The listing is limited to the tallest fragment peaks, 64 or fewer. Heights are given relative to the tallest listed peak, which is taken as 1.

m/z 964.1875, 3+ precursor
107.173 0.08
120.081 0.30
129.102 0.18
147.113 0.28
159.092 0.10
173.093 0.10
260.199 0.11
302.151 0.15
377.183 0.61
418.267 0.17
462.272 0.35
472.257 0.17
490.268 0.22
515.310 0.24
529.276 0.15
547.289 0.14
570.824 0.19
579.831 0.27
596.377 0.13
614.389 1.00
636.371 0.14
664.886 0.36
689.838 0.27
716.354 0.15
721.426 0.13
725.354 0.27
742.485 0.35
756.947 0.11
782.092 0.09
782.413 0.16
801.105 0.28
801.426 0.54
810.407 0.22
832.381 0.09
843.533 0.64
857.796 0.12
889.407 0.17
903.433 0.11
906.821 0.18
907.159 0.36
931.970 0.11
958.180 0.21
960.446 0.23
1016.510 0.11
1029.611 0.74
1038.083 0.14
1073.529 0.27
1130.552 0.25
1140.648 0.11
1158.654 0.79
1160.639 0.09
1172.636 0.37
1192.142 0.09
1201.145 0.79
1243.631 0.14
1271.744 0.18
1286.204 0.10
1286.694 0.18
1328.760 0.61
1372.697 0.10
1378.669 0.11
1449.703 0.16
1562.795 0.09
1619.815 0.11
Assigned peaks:
120.081 → imm(F)
129.102 → y1-H2O
147.113 → y1
159.092 → imm(W)
173.093 → b2
260.199 → y2
302.151 → b3-H2O
377.183 → b4
418.267 → y4
462.272 → a5
472.257 → b5-H2O
490.268 → b5
515.310 → y9++
529.276 → b6-H2O
547.289 → b6
570.824 → y10-H2O++
579.831 → y10++
596.377 → y6-H2O
614.389 → y6
636.371 → y11++
664.886 → y12++
689.838 → b14++
716.354 → b15-H2O++
721.426 → y13++
725.354 → b15++
742.485 → y7
756.947 → y14++
810.407 → b17++
843.533 → y8
857.796 → y25+++
906.821 → y26+++
907.159 → y26+++ iso1
958.180 → precursor-H2O+++
1029.611 → y9
1038.083 → y19++
1140.648 → y10-H2O
1158.654 → y10
1172.636 → y22++
1192.142 → y23-H2O++
1201.145 → y23++
1271.744 → y11
1286.204 → y25++
1328.760 → y12
1378.669 → b14
1449.703 → b15
1562.795 → b16
1619.815 → b17
Possible peptides:
- ATFGIGPGDKATFDALGIEWTKPVGTIK (confidence 0.99)
Elemental formula: C134H208N32O39
Share of listed intensity explained: 81%
Cleavages seen: 18 of 27
Neutral mass: 2889.541 Da
Residues whose order the peaks leave open: A1-T2, P7-D9, K10-D14, P23-V24, G25-T26

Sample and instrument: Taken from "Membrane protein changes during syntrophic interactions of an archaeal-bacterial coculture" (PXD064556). Species in the dataset: Nitratidesulfovibrio vulgaris str. Hildenborough and Methanococcus maripaludis S2. Recorded for this sample: treatment: monoculture; material: whole cells; medium: CCMA medium, anaerobic, 37 °C; time: stationary phase. Enzyme used for proteolysis: trypsin. How were the spectra acquired? On Orbitrap Exploris 480, using HCD.